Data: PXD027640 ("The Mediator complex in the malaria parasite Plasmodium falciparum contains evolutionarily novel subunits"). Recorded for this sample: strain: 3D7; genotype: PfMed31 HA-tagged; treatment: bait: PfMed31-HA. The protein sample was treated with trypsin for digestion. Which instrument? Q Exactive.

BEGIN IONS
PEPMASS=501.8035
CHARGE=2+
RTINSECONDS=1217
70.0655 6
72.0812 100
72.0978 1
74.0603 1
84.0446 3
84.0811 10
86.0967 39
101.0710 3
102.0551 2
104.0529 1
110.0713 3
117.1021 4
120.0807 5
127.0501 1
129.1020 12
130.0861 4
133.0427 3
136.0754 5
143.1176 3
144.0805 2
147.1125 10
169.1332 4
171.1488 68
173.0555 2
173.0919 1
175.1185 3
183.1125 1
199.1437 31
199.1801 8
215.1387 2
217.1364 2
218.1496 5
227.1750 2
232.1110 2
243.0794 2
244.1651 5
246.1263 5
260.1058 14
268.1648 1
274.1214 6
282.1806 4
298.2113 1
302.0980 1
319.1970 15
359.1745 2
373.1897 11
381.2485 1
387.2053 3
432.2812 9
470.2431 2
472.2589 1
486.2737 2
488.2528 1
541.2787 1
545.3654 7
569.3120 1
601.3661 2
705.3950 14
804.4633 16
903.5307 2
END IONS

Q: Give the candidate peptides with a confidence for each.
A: VVVC(cam)IITAK
ID confidence: 99%

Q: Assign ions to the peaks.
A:
72.0812 imm V
74.0603 imm T
84.0811 imm K-NH3
86.0967 imm L/I
129.1020 y1-H2O
130.0861 y1-NH3
133.0427 imm C(cam)
147.1125 y1
171.1488 a2
173.0919 int(TA)
199.1437 b2
199.1801 int(II-CO)
215.1387 int(IT)
218.1496 y2
227.1750 int(II)
232.1110 int(VC(cam)-CO)
246.1263 int(C(cam)I-CO)
260.1058 int(VC(cam))
274.1214 int(C(cam)I)
298.2113 b3
319.1970 y3
359.1745 int(VVC(cam))
373.1897 int(VC(cam)I)
387.2053 int(C(cam)II)
432.2812 y4
472.2589 int(VVC(cam)I)
486.2737 int(VC(cam)II)
488.2528 int(C(cam)IIT)
545.3654 y5
705.3950 y6
804.4633 y7
903.5307 y8

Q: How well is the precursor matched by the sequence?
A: theoretical_mz=501.8044; error=-1.9 ppm.

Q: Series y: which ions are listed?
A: y1, y2, y3, y4, y5, y6, y7 and y8.

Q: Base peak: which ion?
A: m/z 72.0812 is imm V: the immonium ion of valine.

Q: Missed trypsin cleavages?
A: No site was missed.